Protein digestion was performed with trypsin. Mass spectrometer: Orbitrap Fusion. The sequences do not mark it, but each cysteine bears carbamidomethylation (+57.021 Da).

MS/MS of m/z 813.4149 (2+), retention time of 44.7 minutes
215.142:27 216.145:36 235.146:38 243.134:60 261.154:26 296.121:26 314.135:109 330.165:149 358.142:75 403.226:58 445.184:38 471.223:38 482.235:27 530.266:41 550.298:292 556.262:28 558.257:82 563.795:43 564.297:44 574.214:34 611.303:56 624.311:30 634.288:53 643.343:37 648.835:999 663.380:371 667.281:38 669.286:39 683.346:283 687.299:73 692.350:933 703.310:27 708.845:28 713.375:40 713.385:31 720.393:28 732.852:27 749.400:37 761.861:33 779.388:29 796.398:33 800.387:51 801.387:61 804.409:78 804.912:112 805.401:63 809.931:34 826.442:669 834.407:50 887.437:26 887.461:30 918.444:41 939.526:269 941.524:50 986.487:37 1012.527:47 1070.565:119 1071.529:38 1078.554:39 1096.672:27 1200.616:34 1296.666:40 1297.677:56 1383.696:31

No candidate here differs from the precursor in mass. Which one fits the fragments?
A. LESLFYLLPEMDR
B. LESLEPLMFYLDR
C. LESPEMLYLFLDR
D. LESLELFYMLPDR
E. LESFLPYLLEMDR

C. Matched b and y ions: 6 for A, 8 for B, 15 for C, 7 for D and 6 for E.

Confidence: 99%
Peak assignments: a2 215.142, b2 243.134, int ESP-H2O 296.121, int ESP 314.135, b3 330.165, int PEM 358.142, y3 403.226, int PEML 471.223, y4 550.298, b5 556.262, int PEMLY 634.288, y10++ 648.835, y5 663.380, b6-H2O 669.286, y11-H2O++ 683.346, b6 687.299, y11++ 692.350, b7 800.387, p-H2O++ 804.409, p-H2O++ isotope 804.912, y6 826.442, y7 939.526, y8 1070.565, y10 1296.666, y10 isotope 1297.677, y11 1383.696